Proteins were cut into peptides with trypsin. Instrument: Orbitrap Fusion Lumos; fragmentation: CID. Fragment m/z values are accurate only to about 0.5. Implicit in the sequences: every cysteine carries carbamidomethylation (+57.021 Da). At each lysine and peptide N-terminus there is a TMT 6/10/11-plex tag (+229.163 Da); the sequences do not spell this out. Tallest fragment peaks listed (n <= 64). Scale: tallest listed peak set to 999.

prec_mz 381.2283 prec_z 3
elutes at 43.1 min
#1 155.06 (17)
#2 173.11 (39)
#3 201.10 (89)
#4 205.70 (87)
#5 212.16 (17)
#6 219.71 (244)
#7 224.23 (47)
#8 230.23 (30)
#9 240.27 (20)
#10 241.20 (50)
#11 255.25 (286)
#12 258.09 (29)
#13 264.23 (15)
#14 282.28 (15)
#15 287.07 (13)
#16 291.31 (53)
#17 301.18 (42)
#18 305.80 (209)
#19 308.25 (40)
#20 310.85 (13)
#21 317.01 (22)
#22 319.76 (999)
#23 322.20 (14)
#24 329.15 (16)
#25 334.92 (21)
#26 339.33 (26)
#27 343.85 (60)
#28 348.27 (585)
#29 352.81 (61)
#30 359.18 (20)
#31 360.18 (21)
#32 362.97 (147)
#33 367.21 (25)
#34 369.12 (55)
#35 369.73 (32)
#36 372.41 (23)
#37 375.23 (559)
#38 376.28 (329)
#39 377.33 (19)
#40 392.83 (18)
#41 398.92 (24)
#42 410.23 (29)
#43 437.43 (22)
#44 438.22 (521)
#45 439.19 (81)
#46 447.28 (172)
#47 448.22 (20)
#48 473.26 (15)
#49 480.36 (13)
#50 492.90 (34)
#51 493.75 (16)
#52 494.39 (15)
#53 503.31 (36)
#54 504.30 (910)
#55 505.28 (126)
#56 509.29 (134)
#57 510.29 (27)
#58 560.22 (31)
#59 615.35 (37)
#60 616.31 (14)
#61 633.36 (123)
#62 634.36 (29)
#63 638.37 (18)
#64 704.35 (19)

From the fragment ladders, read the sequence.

The precursor, m/z 381.2283 with charge state 3+, has neutral mass 1140.663 Da.

The y ions, taken from the C-terminus, build up from water plus a proton (19.018):
y1 376.28: +357.26 = K(+229.16)
y2 447.28: +71.00 = A
y3 504.30: +57.02 = G
y4 633.36: +129.06 = E
y5 704.35: +70.99 = A
Interval from the last y ion to the full peptide (MH+): 437.32 = perhaps A + H, after taking off the terminal +229.16 (order unknown)

Series: b; read from: N-terminus; start: a proton (1.007):
b1 301.18: +300.17 = A with the terminal +229.16
b2 438.22: +137.04 = H
b3 509.29: +71.07 = A
b4 638.37: +129.08 = E
The last b ion falls 485.29 short of MH+ minus water, which corresponds to perhaps K(+229.16) + Q (order unknown)

The peptide in the match is AHAEGAK, at 1140.666 Da by calculation.

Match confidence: 99%
Fragment ions: y1 at 376.28; y2 at 447.28; y3 at 504.30; y4 at 633.36; y5 at 704.35; y5²⁺ at 352.81; b1 at 301.18; b2 at 438.22; b2²⁺ at 219.71; b3 at 509.29; b3²⁺ at 255.25; b4 at 638.37; b4²⁺ at 319.76; b5²⁺ at 348.27; y4-H2O at 615.35; a2 at 410.23; prec-H2O³⁺ at 375.23; y1 isotope at 377.33; b2 isotope at 439.19; y2 isotope at 448.22; y3 isotope at 505.28; b3 isotope at 510.29; y4-H2O isotope at 616.31; y4 isotope at 634.36